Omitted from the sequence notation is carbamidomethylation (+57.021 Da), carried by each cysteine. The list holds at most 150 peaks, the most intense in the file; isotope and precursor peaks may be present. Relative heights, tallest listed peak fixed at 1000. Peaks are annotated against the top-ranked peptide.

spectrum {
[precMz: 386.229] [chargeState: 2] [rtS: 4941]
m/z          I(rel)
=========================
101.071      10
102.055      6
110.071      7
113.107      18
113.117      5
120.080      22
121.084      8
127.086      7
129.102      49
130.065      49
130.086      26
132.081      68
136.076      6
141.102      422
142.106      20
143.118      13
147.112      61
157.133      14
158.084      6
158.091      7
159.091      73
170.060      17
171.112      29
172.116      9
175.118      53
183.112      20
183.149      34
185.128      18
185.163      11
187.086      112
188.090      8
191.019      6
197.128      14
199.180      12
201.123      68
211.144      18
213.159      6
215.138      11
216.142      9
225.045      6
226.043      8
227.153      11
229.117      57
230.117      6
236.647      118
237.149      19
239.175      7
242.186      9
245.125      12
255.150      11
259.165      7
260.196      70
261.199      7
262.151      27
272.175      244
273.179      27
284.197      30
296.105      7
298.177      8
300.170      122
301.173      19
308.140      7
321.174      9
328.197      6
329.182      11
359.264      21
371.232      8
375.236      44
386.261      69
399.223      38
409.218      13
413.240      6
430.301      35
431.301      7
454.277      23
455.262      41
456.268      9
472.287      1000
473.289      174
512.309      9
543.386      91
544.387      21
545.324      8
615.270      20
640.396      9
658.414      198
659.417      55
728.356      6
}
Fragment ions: 472.287 y4, 272.175 a3, 473.289 y4+i, 300.170 b3, 236.647 y4^2, 201.123 int(LS), 175.118 y1, 375.236 y3, 455.262 y4-17, 183.149 int(PL-28), 273.179 a3+i, 262.151 y2, 454.277 y4-18, 183.112 int(LS-18), 301.173 b3+i, 237.149 y4^2+i, 211.144 int(PL), 245.125 y2-17, 456.268 y4-17+i, 298.177 int(PLS), 158.091 y1-17
Leading candidate: KGNPLSR
Confidence in the match: 90%
Formula: C32H58N12O10; Cleavages seen: 4 of 6; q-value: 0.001
Looks chimeric with: DDRIDLAVLK, 3+, precursor 386.56. Ions: 147.112 y1, 260.196 y2, 359.264 y3, 430.301 y4, 543.386 y5, 615.270 b5, 658.414 y6, 728.356 b6

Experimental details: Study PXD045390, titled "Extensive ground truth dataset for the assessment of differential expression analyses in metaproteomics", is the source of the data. Protein cleavage by trypsin. The instrument was Orbitrap Exploris 480, and the fragmentation method was HCD.